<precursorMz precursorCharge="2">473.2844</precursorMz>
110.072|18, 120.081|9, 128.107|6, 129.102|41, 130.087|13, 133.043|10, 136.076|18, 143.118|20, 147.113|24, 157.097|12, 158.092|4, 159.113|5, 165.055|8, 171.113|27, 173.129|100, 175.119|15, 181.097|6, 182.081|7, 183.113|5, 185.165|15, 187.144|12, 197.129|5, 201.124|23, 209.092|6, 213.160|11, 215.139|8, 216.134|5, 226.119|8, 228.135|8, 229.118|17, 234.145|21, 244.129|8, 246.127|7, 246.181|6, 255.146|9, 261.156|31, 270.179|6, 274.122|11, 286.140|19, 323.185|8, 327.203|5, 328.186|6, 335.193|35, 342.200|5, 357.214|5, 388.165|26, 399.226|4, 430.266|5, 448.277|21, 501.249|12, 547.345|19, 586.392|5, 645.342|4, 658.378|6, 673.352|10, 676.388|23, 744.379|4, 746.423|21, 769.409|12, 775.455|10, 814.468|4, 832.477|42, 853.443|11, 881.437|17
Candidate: IGVEVLTSK (prob. 99%)
Modifications: none | Calculated monoisotopic mass: 944.5542 Da | Mass error: -0.0 ppm | Share of listed intensity explained: 39% | Bonds covered: 8 of 8 | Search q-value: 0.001 | Precursor neutral mass: 944.554 Da | Residues whose order the peaks leave open: none
Peak labels: [(147.113, "y1"), (234.145, "y2"), (335.193, "y3"), (448.277, "y4"), (547.345, "y5"), (676.388, "y6"), (775.455, "y7"), (832.477, "y8"), (171.113, "b2"), (270.179, "b3"), (399.226, "b4"), (129.102, "y1-H2O"), (130.087, "y1-NH3"), (216.134, "y2-H2O"), (430.266, "y4-H2O"), (658.378, "y6-H2O"), (814.468, "y8-H2O"), (143.118, "a2"), (286.140, "internal GVE"), (328.186, "internal VEV"), (342.200, "internal EVL")]

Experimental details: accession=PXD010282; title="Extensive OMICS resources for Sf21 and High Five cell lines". Species listed for the study: Spodoptera frugiperda and Trichoplusia ni. The sample: strain: Sf21; material: cells; extract: tryptic peptides, high pH reversed-phase prefractionated; method: MaxQuant Andromeda peak list, HCD FTMS. Protease for the digest: trypsin. Fragment peaks have been charge-reduced to 1+ wherever their charge could be determined.